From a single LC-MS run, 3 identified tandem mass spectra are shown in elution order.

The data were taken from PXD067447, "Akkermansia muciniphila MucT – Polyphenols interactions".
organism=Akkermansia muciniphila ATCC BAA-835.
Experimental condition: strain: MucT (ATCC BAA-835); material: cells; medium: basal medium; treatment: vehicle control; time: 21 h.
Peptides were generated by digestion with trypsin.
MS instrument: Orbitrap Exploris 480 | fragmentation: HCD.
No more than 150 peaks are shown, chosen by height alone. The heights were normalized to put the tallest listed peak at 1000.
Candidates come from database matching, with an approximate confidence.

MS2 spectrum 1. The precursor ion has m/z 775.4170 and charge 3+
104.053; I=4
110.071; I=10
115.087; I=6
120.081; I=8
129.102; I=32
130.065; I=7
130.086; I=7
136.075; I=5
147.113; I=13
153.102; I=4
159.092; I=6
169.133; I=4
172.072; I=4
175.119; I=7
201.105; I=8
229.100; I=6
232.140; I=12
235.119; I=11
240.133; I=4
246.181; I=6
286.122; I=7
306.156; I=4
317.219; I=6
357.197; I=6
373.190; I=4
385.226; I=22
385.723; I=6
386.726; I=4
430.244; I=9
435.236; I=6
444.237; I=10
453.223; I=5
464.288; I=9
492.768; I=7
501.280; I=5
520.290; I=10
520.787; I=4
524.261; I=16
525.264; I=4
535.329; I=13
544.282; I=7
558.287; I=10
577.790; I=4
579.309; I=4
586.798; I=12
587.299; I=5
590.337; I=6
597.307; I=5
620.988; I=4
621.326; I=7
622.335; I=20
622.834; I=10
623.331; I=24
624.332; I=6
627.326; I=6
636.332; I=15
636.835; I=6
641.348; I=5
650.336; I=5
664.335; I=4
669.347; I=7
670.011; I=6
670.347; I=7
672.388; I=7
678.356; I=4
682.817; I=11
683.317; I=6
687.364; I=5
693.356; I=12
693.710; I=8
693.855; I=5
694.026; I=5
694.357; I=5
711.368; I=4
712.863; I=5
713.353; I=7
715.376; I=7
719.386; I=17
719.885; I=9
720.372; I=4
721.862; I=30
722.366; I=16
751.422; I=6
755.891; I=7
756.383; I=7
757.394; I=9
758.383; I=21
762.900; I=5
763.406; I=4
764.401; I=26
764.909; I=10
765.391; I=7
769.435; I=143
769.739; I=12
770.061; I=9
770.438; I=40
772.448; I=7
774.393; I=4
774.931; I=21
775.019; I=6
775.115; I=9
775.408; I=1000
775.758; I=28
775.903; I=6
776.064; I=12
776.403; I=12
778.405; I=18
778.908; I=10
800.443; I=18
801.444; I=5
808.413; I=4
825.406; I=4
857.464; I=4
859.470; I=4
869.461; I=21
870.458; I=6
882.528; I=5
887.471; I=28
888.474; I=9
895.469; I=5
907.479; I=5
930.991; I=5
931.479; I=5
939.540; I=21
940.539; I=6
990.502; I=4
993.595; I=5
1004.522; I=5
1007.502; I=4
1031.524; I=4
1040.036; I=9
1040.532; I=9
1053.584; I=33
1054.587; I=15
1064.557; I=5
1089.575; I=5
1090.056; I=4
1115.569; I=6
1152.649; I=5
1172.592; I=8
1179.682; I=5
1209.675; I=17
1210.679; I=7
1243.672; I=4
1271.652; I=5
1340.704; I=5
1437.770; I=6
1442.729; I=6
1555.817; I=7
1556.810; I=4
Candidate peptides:
1) TRDKWLSPMGVNGIPHAFAVK - 99%
Calculated monoisotopic mass: 2323.2259 Da; Backbone bonds with an ion: 18 of 20; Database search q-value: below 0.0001; Organism: Akkermansia muciniphila
Peak assignments: 769.435 -> y7; 770.438 -> y7 iso1; 1053.584 -> y10; 129.102 -> y1-18; 721.862 -> b13^2; 887.471 -> b7; 623.331 -> int PHAFAV; 385.226 -> y7^2; 869.461 -> b7-18; 939.540 -> y9; 778.405 -> b14^2; 800.443 -> b6; 719.386 -> y14^2; 1209.675 -> y12; 722.366 -> b13^2 iso1; 524.261 -> int PHAFA; 1054.587 -> y10 iso1; 636.332 -> b11^2; 535.329 -> y5; 147.113 -> y1; 693.356 -> b12^2; 769.739 -> precursor-17^3; 586.798 -> b10^2; 235.119 -> int PH; 110.071 -> Imm-H; 778.908 -> b14^2 iso1; 558.287 -> b9^2; 444.237 -> b7^2; 719.885 -> y14^2 iso1; 464.288 -> y4; 1040.036 -> b19^2; 1040.532 -> b19^2 iso1; 888.474 -> b7 iso1; 1172.592 -> b10; 120.081 -> Imm-F; 201.105 -> int PM-28; 1210.679 -> y12 iso1; 130.086 -> y1-17; 713.353 -> b13-17^2; 669.347 -> b5-18; 492.768 -> b8^2; 1555.817 -> b14; 672.388 -> y6; 772.448 -> a6; 286.122 -> int PMG; 870.458 -> b7-18 iso1; 940.539 -> y9 iso1; 624.332 -> int PHAFAV iso1; 246.181 -> y2; 1115.569 -> b9; 1437.770 -> y14; 229.100 -> int PM; 435.236 -> b7-18^2; 636.835 -> b11^2 iso1; 317.219 -> y3; 627.326 -> b11-18^2; 159.092 -> Imm-W; 1442.729 -> b13; 712.863 -> b13-18^2; 587.299 -> b10^2 iso1; 801.444 -> b6 iso1; 895.469 -> b16^2; 1271.652 -> b11; 1340.704 -> y13; 453.223 -> int PHAF; 687.364 -> b5; 501.280 -> b4; 930.991 -> b17^2; 693.855 -> b12^2 iso1; 694.357 -> b12^2 iso2; 1004.522 -> b18^2; 762.900 -> y15^2; 1152.649 -> y11; 1089.575 -> b20^2; 882.528 -> y8; 525.264 -> int PHAFA iso1; 373.190 -> b3; 577.790 -> b10-18^2; 1243.672 -> a11; 306.156 -> int PHA; 104.053 -> Imm-M; 1556.810 -> b14 iso1; 172.072 -> int NG; 1031.524 -> b19-17^2; 763.406 -> y15^2 iso1

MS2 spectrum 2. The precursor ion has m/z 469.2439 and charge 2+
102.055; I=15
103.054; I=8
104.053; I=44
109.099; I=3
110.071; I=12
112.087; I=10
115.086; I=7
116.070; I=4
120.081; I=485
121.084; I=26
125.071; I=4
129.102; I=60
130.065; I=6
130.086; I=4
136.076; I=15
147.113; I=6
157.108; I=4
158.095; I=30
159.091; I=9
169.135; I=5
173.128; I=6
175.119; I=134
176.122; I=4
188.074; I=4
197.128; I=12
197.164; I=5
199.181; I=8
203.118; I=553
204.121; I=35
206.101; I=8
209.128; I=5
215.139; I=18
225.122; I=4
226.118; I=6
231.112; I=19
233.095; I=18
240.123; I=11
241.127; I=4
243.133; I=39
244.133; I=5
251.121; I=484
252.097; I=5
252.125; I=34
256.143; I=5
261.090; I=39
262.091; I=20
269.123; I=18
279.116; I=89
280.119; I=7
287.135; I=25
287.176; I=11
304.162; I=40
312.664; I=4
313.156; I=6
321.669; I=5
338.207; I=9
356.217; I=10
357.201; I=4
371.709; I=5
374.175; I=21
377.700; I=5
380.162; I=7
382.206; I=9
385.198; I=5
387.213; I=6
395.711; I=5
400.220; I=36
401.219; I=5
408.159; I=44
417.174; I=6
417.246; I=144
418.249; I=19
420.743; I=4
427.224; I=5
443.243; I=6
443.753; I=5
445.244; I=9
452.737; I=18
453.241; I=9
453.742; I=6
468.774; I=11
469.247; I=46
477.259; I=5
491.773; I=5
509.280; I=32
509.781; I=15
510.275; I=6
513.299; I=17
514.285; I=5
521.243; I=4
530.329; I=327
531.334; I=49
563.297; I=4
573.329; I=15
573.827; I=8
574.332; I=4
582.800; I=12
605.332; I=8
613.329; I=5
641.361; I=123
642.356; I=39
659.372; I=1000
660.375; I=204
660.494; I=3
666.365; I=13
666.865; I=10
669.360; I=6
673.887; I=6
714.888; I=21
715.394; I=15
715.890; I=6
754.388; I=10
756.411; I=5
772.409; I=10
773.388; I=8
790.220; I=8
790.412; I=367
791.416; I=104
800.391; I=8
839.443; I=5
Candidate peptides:
1) FMELLER - 99%
Calculated monoisotopic mass: 936.4739 Da; Backbone bonds with an ion: 6 of 6; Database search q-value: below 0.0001; Organism: Akkermansia muciniphila
Peak assignments: 659.372 -> y5; 120.081 -> Imm-F; 251.121 -> a2; 790.412 -> y6; 530.329 -> y4; 660.375 -> y5 iso1; 417.246 -> y3; 175.119 -> y1; 641.361 -> y5-18; 791.416 -> y6 iso1; 279.116 -> b2; 531.334 -> y4 iso1; 469.247 -> precursor^2; 104.053 -> Imm-M; 408.159 -> b3; 304.162 -> y2; 261.090 -> int ME; 243.133 -> int EL; 400.220 -> y3-17; 252.125 -> a2 iso1; 121.084 -> Imm-F iso1; 287.135 -> y2-17; 374.175 -> int MEL; 418.249 -> y3 iso1; 233.095 -> int ME-28; 215.139 -> int EL-28; 513.299 -> y4-17; 102.055 -> Imm-E; 112.087 -> Imm-R-17; 356.217 -> int ELL; 772.409 -> y6-18; 338.207 -> int ELL-18; 773.388 -> y6-17; 380.162 -> a3; 280.119 -> b2 iso1; 395.711 -> y6^2; 521.243 -> b4; 176.122 -> y1 iso1; 225.122 -> int EL-18; 157.108 -> y1-18

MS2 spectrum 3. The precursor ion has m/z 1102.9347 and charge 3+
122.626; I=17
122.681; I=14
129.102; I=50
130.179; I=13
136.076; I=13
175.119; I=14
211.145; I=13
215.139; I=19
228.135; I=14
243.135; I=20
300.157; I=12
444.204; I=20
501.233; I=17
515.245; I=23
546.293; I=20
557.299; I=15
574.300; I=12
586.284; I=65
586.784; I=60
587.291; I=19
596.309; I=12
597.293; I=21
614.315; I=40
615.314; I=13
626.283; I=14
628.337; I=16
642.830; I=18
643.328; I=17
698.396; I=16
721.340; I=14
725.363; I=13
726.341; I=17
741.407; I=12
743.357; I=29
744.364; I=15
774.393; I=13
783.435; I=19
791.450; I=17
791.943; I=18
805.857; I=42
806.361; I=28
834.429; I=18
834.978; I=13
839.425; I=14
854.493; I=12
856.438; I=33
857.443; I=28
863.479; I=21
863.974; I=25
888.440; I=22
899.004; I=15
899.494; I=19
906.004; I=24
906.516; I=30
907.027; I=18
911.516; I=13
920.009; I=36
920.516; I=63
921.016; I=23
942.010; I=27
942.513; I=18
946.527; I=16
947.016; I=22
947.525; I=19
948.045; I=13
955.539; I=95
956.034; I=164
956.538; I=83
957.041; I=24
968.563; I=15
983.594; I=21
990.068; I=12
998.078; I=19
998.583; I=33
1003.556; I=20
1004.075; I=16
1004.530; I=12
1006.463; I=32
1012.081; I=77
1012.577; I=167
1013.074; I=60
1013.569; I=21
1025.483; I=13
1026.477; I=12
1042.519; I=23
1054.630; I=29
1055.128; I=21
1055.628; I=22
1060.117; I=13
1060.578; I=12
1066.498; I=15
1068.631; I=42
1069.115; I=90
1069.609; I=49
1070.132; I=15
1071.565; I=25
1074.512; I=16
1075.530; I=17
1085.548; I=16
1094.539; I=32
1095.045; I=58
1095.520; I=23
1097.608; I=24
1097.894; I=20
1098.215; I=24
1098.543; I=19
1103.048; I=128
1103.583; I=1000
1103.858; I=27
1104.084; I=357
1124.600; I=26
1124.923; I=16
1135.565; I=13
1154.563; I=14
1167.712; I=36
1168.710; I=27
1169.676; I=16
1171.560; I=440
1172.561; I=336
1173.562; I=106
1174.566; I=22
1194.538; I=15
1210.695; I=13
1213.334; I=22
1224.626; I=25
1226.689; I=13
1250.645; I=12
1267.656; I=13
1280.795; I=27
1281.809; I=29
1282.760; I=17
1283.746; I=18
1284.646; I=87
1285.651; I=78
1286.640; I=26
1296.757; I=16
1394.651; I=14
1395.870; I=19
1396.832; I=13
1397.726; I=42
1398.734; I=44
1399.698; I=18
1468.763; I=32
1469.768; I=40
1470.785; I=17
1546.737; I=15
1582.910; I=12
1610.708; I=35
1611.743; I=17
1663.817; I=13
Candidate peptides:
1) LEGTNVEIGKKILADSGIAIIPADNLDEAAQK - 99%
Calculated monoisotopic mass: 3305.7719 Da; Backbone bonds with an ion: 19 of 31; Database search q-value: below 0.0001; Organism: Akkermansia muciniphila
Peak assignments: 1171.560 -> y11; 1172.561 -> y11 iso1; 1012.577 -> b20^2 iso1; 956.034 -> b19^2 iso1; 1173.562 -> y11 iso2; 955.539 -> b19^2; 1284.646 -> y12; 956.538 -> b19^2 iso2; 1285.651 -> y12 iso1; 1012.081 -> b20^2; 586.284 -> y11^2; 920.516 -> b18^2 iso1; 1013.074 -> b20^2 iso2; 586.784 -> y11^2 iso1; 129.102 -> y1-18; 1398.734 -> y13 iso1; 1068.631 -> b21^2; 1397.726 -> y13; 614.315 -> b6; 1469.768 -> y14 iso1; 920.009 -> b18^2; 856.438 -> b8; 1468.763 -> y14; 743.357 -> b7; 857.443 -> b8 iso1; 1124.600 -> y22-18^2; 863.974 -> b17^2 iso1; 957.041 -> b19^2 iso3; 921.016 -> b18^2 iso2; 515.245 -> b5; 888.440 -> y8; 947.016 -> b19-17^2; 1174.566 -> y11 iso3; 1013.569 -> b20^2 iso3; 863.479 -> b17^2; 597.293 -> b6-17; 243.135 -> b2; 546.293 -> y5; 1003.556 -> b20-17^2; 215.139 -> a2; 947.525 -> b19-17^2 iso1; 587.291 -> y11^2 iso2; 642.830 -> y12^2; 1282.760 -> b12; 726.341 -> b7-17; 643.328 -> y12^2 iso1; 791.450 -> b15^2; 946.527 -> b19-18^2; 1169.676 -> b11; 1074.512 -> y10; 744.364 -> b7 iso1; 626.283 -> int PADNLD; 228.135 -> int NL; 839.425 -> b8-17; 211.145 -> int IP; 774.393 -> y7; 615.314 -> b6 iso1; 834.978 -> b16^2; 1060.117 -> b21-17^2; 911.516 -> b18-17^2; 1004.530 -> y20-17^2; 596.309 -> b6-18; 1060.578 -> y21-18^2; 300.157 -> b3